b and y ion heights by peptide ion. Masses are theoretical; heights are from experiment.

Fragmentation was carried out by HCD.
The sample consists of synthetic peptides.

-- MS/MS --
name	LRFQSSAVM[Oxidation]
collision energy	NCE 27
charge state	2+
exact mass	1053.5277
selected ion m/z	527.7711
166.053; I=100 y1 / 265.122; I=27 y2 / 270.192; I=2 b2 / 336.159; I=4 y3 / 395.714; I=4 b7^2 / 417.261; I=1 b3
423.191; I=2 y4 / 445.248; I=2 b8^2 / 510.223; I=3 y5 / 545.319; I=6 b4 / 632.352; I=4 b5 / 719.383; I=11 b6
785.350; I=2 y7 / 790.421; I=47 b7 / 889.489; I=78 b8

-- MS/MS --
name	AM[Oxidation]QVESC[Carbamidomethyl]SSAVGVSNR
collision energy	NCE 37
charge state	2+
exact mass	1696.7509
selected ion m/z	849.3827
175.119; I=20 y1 / 219.080; I=54 b2 / 289.162; I=8 y2 / 347.138; I=62 b3 / 376.194; I=43 y3 / 446.207; I=16 b4
475.262; I=7 y4 / 532.284; I=61 y5 / 631.352; I=24 y6 / 702.389; I=16 y7 / 789.421; I=25 y8 / 876.453; I=36 y9
1036.484; I=37 y10 / 1123.516; I=73 y11 / 1252.559; I=100 y12 / 1351.627; I=34 y13 / 1479.686; I=15 y14

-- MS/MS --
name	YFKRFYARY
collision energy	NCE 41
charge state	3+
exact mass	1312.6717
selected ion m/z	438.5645
182.081; I=49 y1 / 311.139; I=28 b2 / 338.182; I=10 y2 / 409.219; I=66 y3 / 438.230; I=13 y6^2 / 502.277; I=28 y7^2
572.283; I=48 y4 / 575.811; I=44 y8^2 / 595.335; I=19 b4 / 719.351; I=100 y5 / 742.404; I=21 b5

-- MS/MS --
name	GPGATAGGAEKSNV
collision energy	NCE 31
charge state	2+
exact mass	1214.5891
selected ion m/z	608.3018
155.081; I=20 b2 / 212.103; I=43 b3 / 283.140; I=56 b4 / 384.188; I=22 b5 / 447.256; I=17 y4 / 455.225; I=19 b6
569.268; I=5 b8 / 576.299; I=17 y5 / 579.791; I=18 y13^2 / 647.336; I=7 y6 / 704.357; I=21 y7 / 761.379; I=90 y8
832.416; I=80 y9 / 933.464; I=100 y10 / 1004.501; I=11 y11 / 1061.522; I=35 y12

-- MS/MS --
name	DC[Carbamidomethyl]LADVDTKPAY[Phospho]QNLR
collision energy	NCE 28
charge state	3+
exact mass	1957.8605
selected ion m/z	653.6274
175.119; I=7 y1 / 276.065; I=75 b2 / 389.149; I=23 b3 / 460.186; I=5 b4 / 471.216; I=17 y7^2 / 535.263; I=9 y8^2
575.213; I=2 b5 / 585.787; I=22 y9^2 / 643.300; I=16 y10^2 / 692.835; I=25 y11^2 / 750.348; I=37 y12^2 / 773.334; I=2 y5
785.867; I=82 y13^2 / 842.409; I=56 y14^2 / 844.371; I=5 y6 / 941.424; I=100 y7 / 1069.519; I=8 y8 / 1170.567; I=6 y9
1285.594; I=2 y10

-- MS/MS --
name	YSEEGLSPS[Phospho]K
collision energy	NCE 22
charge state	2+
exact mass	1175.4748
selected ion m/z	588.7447
147.113; I=14 y1 / 251.103; I=100 b2 / 314.111; I=5 y2 / 380.145; I=19 b3 / 411.164; I=47 y3 / 463.697; I=17 y8^2
498.196; I=89 y4 / 507.213; I=7 y9^2 / 509.188; I=39 b4 / 566.209; I=11 b5 / 611.280; I=16 y5 / 668.302; I=81 y6
679.293; I=35 b6 / 766.325; I=26 b7 / 797.344; I=33 y7 / 926.387; I=67 y8 / 1013.419; I=64 y9

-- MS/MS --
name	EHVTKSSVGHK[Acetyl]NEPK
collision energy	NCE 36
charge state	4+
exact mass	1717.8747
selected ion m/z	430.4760
147.113; I=25 y1 / 187.108; I=4 y3^2 / 244.166; I=100 y2 / 267.109; I=56 b2 / 329.182; I=1 y5^2 / 366.177; I=29 b3
397.711; I=17 y6^2 / 426.222; I=27 y7^2 / 449.565; I=1 b12^3 / 475.756; I=15 y8^2 / 487.251; I=14 y4 / 519.272; I=8 y9^2
531.770; I=5 b10^2 / 562.788; I=13 y10^2 / 616.823; I=1 b11^2 / 626.836; I=5 y11^2 / 657.357; I=26 y5 / 673.844; I=2 b12^2
677.360; I=4 y12^2 / 851.437; I=24 y7 / 950.505; I=4 y8 / 1062.533; I=1 b10 / 1124.569; I=4 y10

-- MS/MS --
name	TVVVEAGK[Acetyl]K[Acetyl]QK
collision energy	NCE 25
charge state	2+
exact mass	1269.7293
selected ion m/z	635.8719
147.113; I=9 y1 / 201.123; I=81 b2 / 275.171; I=6 y2 / 300.192; I=75 b3 / 372.224; I=2 y6^2 / 399.260; I=21 b4
436.745; I=8 y7^2 / 445.277; I=15 y3 / 486.280; I=16 y8^2 / 528.303; I=12 b5 / 535.814; I=38 y9^2 / 585.348; I=2 y10^2
599.340; I=8 b6 / 615.382; I=10 y4 / 656.361; I=2 b7 / 672.404; I=60 y5 / 743.441; I=66 y6 / 826.467; I=3 b8
872.484; I=100 y7 / 971.552; I=83 y8 / 996.572; I=4 b9 / 1070.620; I=61 y9 / 1124.631; I=4 b10

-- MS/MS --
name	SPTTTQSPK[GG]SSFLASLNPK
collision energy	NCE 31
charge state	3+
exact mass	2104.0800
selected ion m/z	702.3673
147.113; I=14 y1 / 185.092; I=27 b2 / 244.166; I=56 y2 / 286.140; I=15 b3 / 358.208; I=27 y3 / 387.187; I=7 b4
471.293; I=11 y4 / 488.235; I=10 b5 / 521.762; I=5 b9^2 / 558.325; I=43 y5 / 616.294; I=25 b6 / 629.362; I=100 y6
701.888; I=86 y12^2 / 703.326; I=43 b7 / 742.446; I=73 y7 / 745.404; I=26 y13^2 / 809.433; I=5 y14^2 / 859.957; I=9 y15^2
889.514; I=36 y8 / 910.481; I=13 y16^2 / 961.005; I=6 y17^2 / 976.546; I=43 y9 / 1042.516; I=9 b9 / 1063.578; I=54 y10
1402.769; I=6 y12